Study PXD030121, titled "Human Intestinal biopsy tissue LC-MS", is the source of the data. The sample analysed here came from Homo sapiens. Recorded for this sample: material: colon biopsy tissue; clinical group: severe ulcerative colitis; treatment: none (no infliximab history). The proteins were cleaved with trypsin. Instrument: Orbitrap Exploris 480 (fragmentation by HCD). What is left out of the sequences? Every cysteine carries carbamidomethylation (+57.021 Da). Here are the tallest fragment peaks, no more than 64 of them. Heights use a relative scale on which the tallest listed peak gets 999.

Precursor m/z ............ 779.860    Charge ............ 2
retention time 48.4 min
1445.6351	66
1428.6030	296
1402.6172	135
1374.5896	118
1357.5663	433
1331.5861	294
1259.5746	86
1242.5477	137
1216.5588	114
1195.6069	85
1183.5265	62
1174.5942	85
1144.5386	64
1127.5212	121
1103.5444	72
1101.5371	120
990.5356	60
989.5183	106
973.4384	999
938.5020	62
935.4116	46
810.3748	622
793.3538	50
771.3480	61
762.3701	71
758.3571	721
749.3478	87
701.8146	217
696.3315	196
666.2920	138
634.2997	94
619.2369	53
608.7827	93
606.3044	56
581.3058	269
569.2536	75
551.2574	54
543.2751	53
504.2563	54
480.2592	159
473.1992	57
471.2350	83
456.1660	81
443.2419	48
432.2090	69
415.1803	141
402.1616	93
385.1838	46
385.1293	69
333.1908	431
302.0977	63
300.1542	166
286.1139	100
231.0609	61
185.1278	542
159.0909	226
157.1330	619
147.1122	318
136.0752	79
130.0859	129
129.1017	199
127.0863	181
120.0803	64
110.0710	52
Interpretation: IADDK(carb)YNDTFWK
Confidence: fairly high
Close rivals: nothing close
Calculated mass: 1557.7100 Da | Intensity explained: 66% | Bond coverage: 11 of 11 | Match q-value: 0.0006 | Protein match: Endoplasmin (HSP90B1, P14625) | Order not shown by the fragments: none
Explained peaks:
120.0803	imm. F
129.1017	y1-18
130.0859	y1-17
136.0752	imm. Y
147.1122	y1
157.1330	a2
159.0909	imm. W
185.1278	b2
231.0609	internal DD
300.1542	b3
302.0977	internal ADD
333.1908	y2
402.1616	internal DDK(carb)
415.1803	b4
473.1992	internal ADDK(carb)
480.2592	y3
569.2536	b5-17
581.3058	y4
696.3315	y5
749.3478	b6
771.3480	prec-17^2
793.3538	y6-17
810.3748	y6
973.4384	y7
1127.5212	y8-17
1144.5386	y8
1242.5477	y9-17
1259.5746	y9
1357.5663	y10-17
1374.5896	y10
1428.6030	y11-17
1445.6351	y11